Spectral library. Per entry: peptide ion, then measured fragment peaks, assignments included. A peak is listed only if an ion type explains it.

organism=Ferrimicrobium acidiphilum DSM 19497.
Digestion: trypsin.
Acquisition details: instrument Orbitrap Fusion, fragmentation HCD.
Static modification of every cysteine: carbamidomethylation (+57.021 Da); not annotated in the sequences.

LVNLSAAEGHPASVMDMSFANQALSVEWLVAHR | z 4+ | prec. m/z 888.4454
185.165 100 a(2)
200.140 23 NL-CO internal
213.160 45 b(2)
228.134 16 NL internal
315.167 8 NLS internal
327.203 74 b(3)
355.199 9 PASV internal
383.216 32 y(3)
412.293 15 a(4)
440.283 9 b(4)
482.287 18 y(4)
527.321 11 b(5)
548.798 13 y(9)²⁺
761.916 17 y(13)²⁺
781.449 25 y(6)
797.428 12 y(14)²⁺
797.935 17 y(14)²⁺ 13C
853.756 12 y(23)³⁺
870.961 22 y(15)²⁺
910.497 39 y(7)
914.482 31 y(16)²⁺
961.468 17 y(26)³⁺
985.141 29 y(27)³⁺
1008.824 31 y(28)³⁺
1009.158 70 y(28)³⁺ 13C
1037.830 85 y(29)³⁺
1075.529 22 y(30)³⁺
1075.865 50 y(30)³⁺ 13C
1096.594 69 y(9)
1103.031 14 y(19)²⁺
1103.539 29 y(19)²⁺ 13C
1113.546 90 y(31)³⁺
1146.577 21 y(32)³⁺
1209.674 44 y(10)
1280.127 50 y(23)²⁺
1377.174 11 y(25)²⁺
Est. probability: 99%

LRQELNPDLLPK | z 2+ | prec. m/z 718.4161
129.102 6 y(1)-H2O
130.086 2 y(1)-NH3
147.112 8 y(1)
211.144 2 LP internal
213.086 7 PD internal
226.155 16 y(2)-H2O
244.166 92 y(2)
253.167 2 b(2)-NH3
270.193 2 b(2)
326.172 3 PDL internal
327.130 2 NPD internal
357.250 9 y(3)
470.334 10 y(4)
483.755 14 b(8)²⁺
527.297 4 b(4)
531.787 2 b(9)-NH3²⁺
540.296 7 b(9)²⁺
540.795 7 b(9)²⁺ 13C
596.840 2 b(10)²⁺
640.379 4 b(5)
682.414 3 y(6)
709.909 3 p-NH3²⁺
710.411 4 p-NH3²⁺ 13C
754.421 18 b(6)
796.451 2 y(7)
966.501 60 b(8)
1079.585 35 b(9)
1164.670 29 a(10)
1175.642 2 b(10)-NH3
1176.636 2 b(10)-NH3 13C
1192.668 87 b(10)
1193.671 100 b(10) 13C
Est. probability: 99%

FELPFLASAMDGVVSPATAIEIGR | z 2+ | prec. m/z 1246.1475
232.141 16 y(2)
245.128 9 PF internal
277.118 10 b(2)
345.225 14 y(3)
358.214 17 LPF internal
429.250 17 PFLA internal
474.269 18 y(4)
516.284 5 PFLAS internal
634.325 13 b(5)
658.392 14 y(6)
747.410 25 b(6)
759.432 9 y(7)
818.448 23 b(7)
905.485 15 b(8)
927.530 81 y(9)
958.505 7 b(9)-H2O
976.509 14 b(9)
1014.562 100 y(10)
1042.556 7 y(21)-H2O²⁺
1051.552 40 y(21)²⁺
1052.057 56 y(21)²⁺ 13C
1107.553 12 b(10)
1108.091 7 y(22)²⁺
1113.631 89 y(11)
1212.690 14 y(12)
1222.578 7 b(11)
1237.633 6 p-NH3²⁺
1269.718 59 y(13)
1279.608 6 b(12)
1378.676 18 b(13)
1384.745 57 y(14)
1477.752 12 b(14)
1478.745 16 b(14) 13C
1515.788 63 y(15)
1586.824 38 y(16)
1673.855 82 y(17)
1744.893 58 y(18)
1857.971 14 y(19)
Est. probability: 99%

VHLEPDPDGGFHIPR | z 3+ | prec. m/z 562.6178
175.119 3 y(1)
185.092 4 PD-CO internal
209.140 10 a(2)
213.087 15 PD internal
215.139 6 LE-CO internal
223.155 3 HL-CO internal
237.135 68 b(2)
243.134 9 LE internal
251.150 5 HL internal
261.661 10 y(4)²⁺
272.172 29 y(2)
335.195 4 y(5)²⁺
350.219 28 b(3)
362.182 2 HLE-H2O internal
363.706 3 y(6)²⁺
380.194 4 HLE internal
385.256 12 y(3)
392.217 35 y(7)²⁺
425.167 3 PDPD internal
451.268 3 a(4)
479.262 30 b(4)
489.252 7 y(9)-H2O²⁺
498.258 100 y(9)²⁺
522.316 16 y(4)
529.597 43 y(14)³⁺
555.771 7 y(10)²⁺
556.617 4 p-H2O³⁺
556.951 6 p-H2O³⁺ 13C
595.293 3 y(11)-H2O²⁺
595.791 4 y(11)-H2O²⁺ 13C
604.298 87 y(11)²⁺
611.259 2 PDGGFH internal
651.302 5 b(12)²⁺
659.815 29 y(12)-H2O²⁺
668.821 9 y(12)²⁺
691.343 23 b(6)
707.847 3 b(13)²⁺
725.360 20 y(13)²⁺
783.427 22 y(7)
898.454 12 y(8)
903.421 8 b(8)
995.506 37 y(9)
1017.466 6 b(10)
1110.534 6 y(10)
1164.531 4 b(11)
1207.586 16 y(11)
Est. probability: 99%